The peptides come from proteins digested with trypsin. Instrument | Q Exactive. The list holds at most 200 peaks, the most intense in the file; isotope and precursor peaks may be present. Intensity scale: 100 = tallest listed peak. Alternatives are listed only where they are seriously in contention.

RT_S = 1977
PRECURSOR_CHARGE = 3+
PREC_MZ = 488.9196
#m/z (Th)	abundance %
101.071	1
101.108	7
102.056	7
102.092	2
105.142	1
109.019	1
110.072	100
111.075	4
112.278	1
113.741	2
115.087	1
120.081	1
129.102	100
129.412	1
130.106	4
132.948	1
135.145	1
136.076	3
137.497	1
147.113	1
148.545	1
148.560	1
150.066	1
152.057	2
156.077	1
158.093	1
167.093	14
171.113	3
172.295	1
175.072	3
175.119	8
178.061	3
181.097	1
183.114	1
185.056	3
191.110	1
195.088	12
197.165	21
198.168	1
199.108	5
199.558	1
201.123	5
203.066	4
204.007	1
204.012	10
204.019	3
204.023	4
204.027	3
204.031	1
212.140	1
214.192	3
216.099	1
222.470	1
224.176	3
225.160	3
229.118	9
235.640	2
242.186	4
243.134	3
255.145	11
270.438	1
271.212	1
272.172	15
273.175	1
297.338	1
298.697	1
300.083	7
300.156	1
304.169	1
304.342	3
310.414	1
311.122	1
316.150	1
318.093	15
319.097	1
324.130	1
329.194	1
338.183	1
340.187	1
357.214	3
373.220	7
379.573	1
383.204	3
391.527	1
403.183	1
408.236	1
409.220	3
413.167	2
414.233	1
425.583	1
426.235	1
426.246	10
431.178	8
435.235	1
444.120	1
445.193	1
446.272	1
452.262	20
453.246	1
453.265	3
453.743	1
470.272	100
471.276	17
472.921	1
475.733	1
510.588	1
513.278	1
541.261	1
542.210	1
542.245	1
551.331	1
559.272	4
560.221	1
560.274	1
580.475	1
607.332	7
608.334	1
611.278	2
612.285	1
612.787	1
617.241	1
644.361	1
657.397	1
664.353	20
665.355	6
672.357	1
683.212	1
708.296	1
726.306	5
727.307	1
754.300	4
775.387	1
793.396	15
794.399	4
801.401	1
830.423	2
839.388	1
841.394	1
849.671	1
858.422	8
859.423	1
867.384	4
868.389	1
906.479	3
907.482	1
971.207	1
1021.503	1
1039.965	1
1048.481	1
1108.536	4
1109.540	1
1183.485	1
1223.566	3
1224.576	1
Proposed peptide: KIDSDLEGHPTPR (confidence 99%)
PTMs: none | Elemental formula: C62H101N19O22 | Explained intensity: 68% | Backbone bonds with an ion: 11 of 12 | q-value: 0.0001 | Neutral mass: 1463.737 Da | Order taken from the database: K1-I2
Ions assigned: 470.272 [y4], 110.072 [immonium H], 664.353 [y6], 452.262 [y4-H2O], 471.276 [y4 13C], 318.093 [internal DSD], 793.396 [y7], 272.172 [y2], 167.093 [internal GH-CO], 195.088 [internal GH], 255.145 [y2-NH3], 229.118 [internal ID], 431.178 [internal IDSD], 175.119 [y1], 858.422 [b8], 607.332 [y5], 101.108 [a1], 300.083 [internal DSD-H2O], 373.220 [y3], 102.056 [immonium E], 665.355 [y6 13C], 201.123 [internal ID-CO], 199.108 [internal PT], 111.075 [immonium H 13C], 794.399 [y7 13C], 203.066 [internal DS], 559.272 [b5], 1108.536 [y10], 242.186 [b2], 171.113 [internal PT-CO], 1223.566 [y11], 906.479 [y8], 357.214 [b3], 185.056 [internal DS-H2O], 214.192 [a2], 175.072 [internal DS-CO], 225.160 [b2-NH3], 453.265 [y4-H2O 13C], 224.176 [b2-H2O], 243.134 [internal LE], 235.640 [y4++], 830.423 [a8], 453.246 [y4-NH3], 340.187 [b3-NH3], 859.423 [b8 13C], 319.097 [internal DSD 13C], 672.357 [b6], 608.334 [y5 13C], 273.175 [y2 13C], 907.482 [y8 13C], 304.169 [y5++], 542.245 [b5-NH3], 324.130 [internal EGH], 316.150 [internal IDS], 181.097 [internal PT-H2O], 644.361 [a6], 775.387 [y7-H2O], 841.394 [b8-NH3], 801.401 [b7], 158.093 [y1-NH3], 300.156 [internal LEG], 1109.540 [y10 13C], 541.261 [b5-H2O], 1021.503 [y9], 560.274 [b5 13C], 1224.576 [y11 13C], 445.193 [internal SDLE], 426.235 [b4-H2O]